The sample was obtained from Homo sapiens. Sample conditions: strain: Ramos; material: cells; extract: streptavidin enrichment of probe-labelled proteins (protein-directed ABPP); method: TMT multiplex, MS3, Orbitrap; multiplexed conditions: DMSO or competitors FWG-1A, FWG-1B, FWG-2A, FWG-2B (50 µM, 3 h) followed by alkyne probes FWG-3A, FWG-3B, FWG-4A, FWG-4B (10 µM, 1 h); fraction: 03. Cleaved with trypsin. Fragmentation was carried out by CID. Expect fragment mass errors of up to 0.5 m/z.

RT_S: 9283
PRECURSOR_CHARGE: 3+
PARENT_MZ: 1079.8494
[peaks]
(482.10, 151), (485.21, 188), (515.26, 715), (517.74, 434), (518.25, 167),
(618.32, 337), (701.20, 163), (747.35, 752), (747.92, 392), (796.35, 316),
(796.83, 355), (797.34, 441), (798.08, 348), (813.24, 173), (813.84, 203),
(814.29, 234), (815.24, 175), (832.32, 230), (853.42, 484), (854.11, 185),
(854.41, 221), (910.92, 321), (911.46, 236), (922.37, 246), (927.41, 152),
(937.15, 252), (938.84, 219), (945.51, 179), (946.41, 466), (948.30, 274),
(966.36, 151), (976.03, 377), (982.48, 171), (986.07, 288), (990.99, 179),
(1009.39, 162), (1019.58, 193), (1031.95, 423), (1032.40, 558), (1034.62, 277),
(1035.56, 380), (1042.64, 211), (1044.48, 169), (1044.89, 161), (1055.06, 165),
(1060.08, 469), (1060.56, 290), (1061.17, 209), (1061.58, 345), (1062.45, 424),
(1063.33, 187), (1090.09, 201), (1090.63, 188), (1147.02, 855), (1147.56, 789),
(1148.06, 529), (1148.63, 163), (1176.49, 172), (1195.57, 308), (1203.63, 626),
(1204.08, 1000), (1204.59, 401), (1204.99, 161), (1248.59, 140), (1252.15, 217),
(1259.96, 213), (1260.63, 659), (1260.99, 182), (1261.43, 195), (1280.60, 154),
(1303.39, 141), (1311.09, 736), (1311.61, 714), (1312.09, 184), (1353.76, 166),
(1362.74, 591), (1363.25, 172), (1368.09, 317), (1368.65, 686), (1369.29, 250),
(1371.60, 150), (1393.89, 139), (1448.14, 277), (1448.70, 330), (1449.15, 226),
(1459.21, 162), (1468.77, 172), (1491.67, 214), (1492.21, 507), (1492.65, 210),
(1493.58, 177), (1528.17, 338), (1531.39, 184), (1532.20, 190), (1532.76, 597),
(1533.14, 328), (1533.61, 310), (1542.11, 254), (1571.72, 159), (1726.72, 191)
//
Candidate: PSASC(+57.02)DTLLDDIEDIVSQEDSK(+304.21)PQDR (99%)
Mass error: -1.6 ppm | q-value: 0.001 | Protein: Threonylcarbamoyladenosine tRNA methylthiotransferase (CDKAL1, Q5VV42) | Position in protein: 2-27 | Taxon: Homo sapiens | Order not fixed by the main ion series: P1-A3, T7-L8, I12-E13, D14-E19, S21-K22, P23-D25
Marked peaks: y18++ at 1204.08 | y17++ at 1147.02 | y20++ at 1311.09 | y4+ at 515.26 | y21++ at 1368.65 | y15++ at 1032.40 | y23++ at 1492.21 | b6+ at 618.32 | y13++ at 910.92 | b10+ at 1060.56 | y22++ at 1448.14 | y6+ at 1034.62 | b8-H2O+ or b15-H2O++ at 814.29 | b8+ at 832.32 | b25++ at 1532.20 | b5-H2O+ at 485.21 | b9+ at 945.51 | b7-H2O+ at 701.20 | b19++ at 1044.89 | b9-H2O+ at 927.41